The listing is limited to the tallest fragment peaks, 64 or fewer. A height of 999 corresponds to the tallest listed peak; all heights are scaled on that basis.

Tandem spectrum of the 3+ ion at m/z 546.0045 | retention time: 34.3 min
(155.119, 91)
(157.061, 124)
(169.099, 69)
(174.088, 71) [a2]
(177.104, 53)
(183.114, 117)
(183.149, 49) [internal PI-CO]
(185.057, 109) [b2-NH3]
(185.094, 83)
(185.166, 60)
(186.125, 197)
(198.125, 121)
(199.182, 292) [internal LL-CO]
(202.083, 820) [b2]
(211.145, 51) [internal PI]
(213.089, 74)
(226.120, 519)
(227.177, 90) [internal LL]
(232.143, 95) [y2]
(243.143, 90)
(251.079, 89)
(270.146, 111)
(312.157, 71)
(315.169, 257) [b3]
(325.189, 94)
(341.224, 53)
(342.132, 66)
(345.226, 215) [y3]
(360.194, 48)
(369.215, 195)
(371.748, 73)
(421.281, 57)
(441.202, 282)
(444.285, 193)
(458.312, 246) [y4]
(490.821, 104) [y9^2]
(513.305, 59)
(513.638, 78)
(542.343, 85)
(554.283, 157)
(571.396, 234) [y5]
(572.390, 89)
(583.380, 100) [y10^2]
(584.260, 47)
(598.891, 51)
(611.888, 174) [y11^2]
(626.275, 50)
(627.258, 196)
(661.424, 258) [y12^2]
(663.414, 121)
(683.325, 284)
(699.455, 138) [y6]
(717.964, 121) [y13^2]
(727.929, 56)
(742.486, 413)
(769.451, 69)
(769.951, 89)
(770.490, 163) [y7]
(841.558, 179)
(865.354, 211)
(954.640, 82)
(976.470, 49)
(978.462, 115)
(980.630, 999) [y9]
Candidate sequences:
- SNLVGK(cam)PIAQLLLGR [90%]
PTMs: carbamidomethylation on K6
Monoisotopic mass: 1634.9832 Da
Mass error: +5.2 ppm
Backbone bonds with an ion: 11 of 14
Precursor neutral mass: 1634.992 Da

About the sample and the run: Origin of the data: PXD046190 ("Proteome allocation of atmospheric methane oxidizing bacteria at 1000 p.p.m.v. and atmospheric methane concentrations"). The study covers Methylocystis rosea SV97 and Methylocapsa palsarum. The study asks how atmospheric methane-oxidizing bacteria adjust their proteome to grow on air. Filter cultures of three strains (Methylocapsa gorgona MG08, Methylocystis rosea SV97, Methylocapsa palsarum NE2) were grown on air (~1.9 p.p.m.v. CH4) for seven months or on ~1000 p.p.m.v. CH4 in air for two weeks. Their proteomes were compared by label-free LC-MS/MS. The sample: strain: MG08; material: cells from filter culture. Proteins were proteolysed with trypsin. Acquisition details: instrument Orbitrap Exploris 480, fragmentation HCD.